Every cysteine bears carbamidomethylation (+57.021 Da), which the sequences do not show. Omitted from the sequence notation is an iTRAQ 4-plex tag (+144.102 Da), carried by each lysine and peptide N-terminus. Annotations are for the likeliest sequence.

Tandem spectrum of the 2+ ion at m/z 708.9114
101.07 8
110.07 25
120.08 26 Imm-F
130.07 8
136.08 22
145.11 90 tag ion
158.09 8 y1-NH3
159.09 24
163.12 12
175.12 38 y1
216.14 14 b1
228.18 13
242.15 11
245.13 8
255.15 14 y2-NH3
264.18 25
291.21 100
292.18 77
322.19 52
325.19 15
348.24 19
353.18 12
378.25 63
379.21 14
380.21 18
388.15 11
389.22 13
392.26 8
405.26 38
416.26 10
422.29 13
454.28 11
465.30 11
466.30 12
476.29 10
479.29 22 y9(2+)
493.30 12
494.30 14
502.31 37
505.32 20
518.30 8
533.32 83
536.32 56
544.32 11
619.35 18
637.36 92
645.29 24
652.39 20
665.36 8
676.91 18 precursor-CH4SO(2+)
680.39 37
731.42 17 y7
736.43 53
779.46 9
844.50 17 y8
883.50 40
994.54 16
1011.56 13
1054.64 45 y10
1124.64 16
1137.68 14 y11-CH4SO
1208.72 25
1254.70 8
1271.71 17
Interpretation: AM[Oxidation]PLIFVGGVPR
ID confidence: 90%
Modified residues: oxidation on M2
Monoisotopic mass: 1415.8081 Da
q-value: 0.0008
Protein: Protein-tyrosine sulfotransferase 2 (Tpst2, O88856)
Position in protein: 66-77
Stretches of unproven order: F6-P11
Probable co-eluting peptide: FLQFVTGTSK, charge 2, m/z 708.41; its peaks: y1 = 291.21, y2 = 378.25, b2 = 405.26, b3 = 533.32, y4 = 536.32, y5 = 637.36, b4 = 680.39, y6 = 736.43, b5 = 779.46, y7 = 883.50, y8 = 1011.56, y9 = 1124.64

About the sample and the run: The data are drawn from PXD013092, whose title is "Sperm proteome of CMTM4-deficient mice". In terms of species, the sample is from Mus musculus. Sample conditions: material: sperm; itraq mix: Cmtm4 knockout and wild type. The protease used was trypsin. Instrument: Q Exactive.